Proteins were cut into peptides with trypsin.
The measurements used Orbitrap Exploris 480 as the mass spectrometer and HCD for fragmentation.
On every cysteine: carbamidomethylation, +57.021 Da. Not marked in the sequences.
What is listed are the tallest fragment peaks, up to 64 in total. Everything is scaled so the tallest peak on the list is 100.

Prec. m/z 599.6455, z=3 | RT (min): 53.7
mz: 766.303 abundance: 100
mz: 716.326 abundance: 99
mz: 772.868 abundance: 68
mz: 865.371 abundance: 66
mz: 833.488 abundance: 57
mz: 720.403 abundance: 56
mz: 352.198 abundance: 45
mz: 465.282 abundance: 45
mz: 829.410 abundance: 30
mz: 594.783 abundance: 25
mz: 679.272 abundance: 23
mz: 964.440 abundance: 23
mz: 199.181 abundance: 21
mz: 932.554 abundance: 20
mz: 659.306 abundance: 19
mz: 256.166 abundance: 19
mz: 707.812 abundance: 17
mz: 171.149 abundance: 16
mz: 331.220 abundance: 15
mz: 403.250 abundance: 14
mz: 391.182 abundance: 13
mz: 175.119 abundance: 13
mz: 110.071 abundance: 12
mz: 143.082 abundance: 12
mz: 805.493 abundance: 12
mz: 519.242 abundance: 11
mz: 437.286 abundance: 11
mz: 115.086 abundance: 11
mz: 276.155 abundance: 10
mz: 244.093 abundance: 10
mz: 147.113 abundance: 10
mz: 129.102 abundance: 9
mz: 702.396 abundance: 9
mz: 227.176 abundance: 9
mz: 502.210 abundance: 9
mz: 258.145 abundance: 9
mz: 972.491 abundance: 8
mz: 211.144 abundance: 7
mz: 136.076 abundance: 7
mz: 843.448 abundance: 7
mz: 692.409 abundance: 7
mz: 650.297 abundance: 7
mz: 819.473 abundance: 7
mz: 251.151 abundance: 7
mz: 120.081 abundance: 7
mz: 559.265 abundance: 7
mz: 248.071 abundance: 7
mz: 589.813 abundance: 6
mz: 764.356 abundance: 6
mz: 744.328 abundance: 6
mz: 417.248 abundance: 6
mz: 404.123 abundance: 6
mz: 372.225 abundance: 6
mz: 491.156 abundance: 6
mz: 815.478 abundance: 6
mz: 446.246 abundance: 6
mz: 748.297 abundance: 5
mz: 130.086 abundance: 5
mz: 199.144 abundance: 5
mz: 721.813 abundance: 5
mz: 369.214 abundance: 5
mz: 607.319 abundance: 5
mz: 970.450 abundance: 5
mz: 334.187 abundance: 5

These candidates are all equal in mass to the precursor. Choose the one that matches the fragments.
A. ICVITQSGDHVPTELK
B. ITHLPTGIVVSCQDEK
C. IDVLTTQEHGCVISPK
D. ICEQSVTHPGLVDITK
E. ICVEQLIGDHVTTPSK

B fits best. Matched b and y ions stand at 1 for A, 14 for B, 2 for C, 1 for D and 1 for E.

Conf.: firm
Ions assigned:
mz,ion
110.071,imm. H
129.102,y1-H2O
130.086,y1-NH3
147.113,y1
171.149,internal VV-CO
199.144,internal VV
211.144,internal LP
244.093,internal QD
248.071,internal SC
251.151,internal HL
258.145,y2-H2O
276.155,y2
334.187,b3-H2O
352.198,b3
369.214,internal LPTG
391.182,y3
404.123,internal CQD
417.248,b8^2
437.286,a4
465.282,b4
491.156,internal SCQD
502.210,y4-NH3
519.242,y4
559.265,y10-NH3^2
679.272,y5
692.409,a7
702.396,b7-H2O
720.403,b7
748.297,y6-H2O
766.303,y6
805.493,a8
815.478,b8-H2O
833.488,b8
865.371,y7
932.554,b9
964.440,y8